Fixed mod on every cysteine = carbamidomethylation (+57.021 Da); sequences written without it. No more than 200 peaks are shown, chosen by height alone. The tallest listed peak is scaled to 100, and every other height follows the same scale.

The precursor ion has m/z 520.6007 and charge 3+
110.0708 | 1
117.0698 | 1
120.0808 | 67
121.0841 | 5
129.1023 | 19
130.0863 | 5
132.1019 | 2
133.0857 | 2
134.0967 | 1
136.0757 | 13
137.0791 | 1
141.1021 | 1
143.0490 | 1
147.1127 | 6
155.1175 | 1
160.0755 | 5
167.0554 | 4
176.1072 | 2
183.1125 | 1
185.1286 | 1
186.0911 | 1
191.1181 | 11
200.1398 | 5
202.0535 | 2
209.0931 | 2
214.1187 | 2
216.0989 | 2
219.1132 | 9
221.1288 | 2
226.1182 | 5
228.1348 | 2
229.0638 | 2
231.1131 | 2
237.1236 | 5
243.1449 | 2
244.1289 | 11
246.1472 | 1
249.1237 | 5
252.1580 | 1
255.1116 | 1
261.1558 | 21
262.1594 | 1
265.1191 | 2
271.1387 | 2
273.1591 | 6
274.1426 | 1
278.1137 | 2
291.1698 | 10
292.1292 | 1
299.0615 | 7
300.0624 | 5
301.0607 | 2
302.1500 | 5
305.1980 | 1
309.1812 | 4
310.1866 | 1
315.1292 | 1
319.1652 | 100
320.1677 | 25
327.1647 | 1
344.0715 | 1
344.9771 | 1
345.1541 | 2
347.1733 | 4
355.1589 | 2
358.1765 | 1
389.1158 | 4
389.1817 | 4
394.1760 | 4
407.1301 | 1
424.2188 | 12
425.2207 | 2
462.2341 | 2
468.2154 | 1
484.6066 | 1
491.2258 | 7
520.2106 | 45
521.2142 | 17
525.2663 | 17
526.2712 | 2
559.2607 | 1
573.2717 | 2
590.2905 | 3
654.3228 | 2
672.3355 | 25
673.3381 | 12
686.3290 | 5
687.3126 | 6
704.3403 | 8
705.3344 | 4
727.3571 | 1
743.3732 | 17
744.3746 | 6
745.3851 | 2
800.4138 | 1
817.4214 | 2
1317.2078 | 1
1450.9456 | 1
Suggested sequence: FAQSGVNIAFTYNK, confident, 99%
PTMs: none
Formula: C72H106N18O21
Matched intensity: 52%
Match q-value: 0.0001
Order taken from the database: F1-A2, S4-G5
Peak assignments:
ion	m/z
y1 +K	147.1127
y2 +N	261.1558
y3 +Y	424.2188
y4 +T	525.2663
y5 +F	672.3355
y6 +A	743.3732
b2 +FA	219.1132
b3 +Q	347.1733
b5 +SG	491.2258
b6 +V	590.2905
b7 +N	704.3403
b8 +I	817.4214
y1-H2O	129.1023
y1-NH3	130.0863
y2-H2O	243.1449
y2-NH3	244.1289
y5-H2O	654.3228
b6-NH3	573.2717
b7-H2O	686.3290
b7-NH3	687.3126
a2	191.1181
int IA	185.1286
int NI-CO	200.1398
int VN	214.1187
int QS	216.0989
int FT-CO	221.1288
int NI	228.1348
int FT-H2O	231.1131
int TY-CO	237.1236
int FT	249.1237
int TY	265.1191
int GVN	271.1387
int YN	278.1137
immonium F	120.0808
immonium Y	136.0757
immonium F+i	121.0841
immonium Y+i	137.0791
y2+i	262.1594
y3+i	425.2207
y4+i	526.2712
y5+i	673.3381
y6+i	744.3746

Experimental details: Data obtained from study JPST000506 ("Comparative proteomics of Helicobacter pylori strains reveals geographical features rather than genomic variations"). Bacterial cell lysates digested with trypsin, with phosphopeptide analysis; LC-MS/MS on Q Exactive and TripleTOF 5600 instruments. Recorded for this sample: organism: Helicobacter pylori. Proteolytic enzyme: trypsin.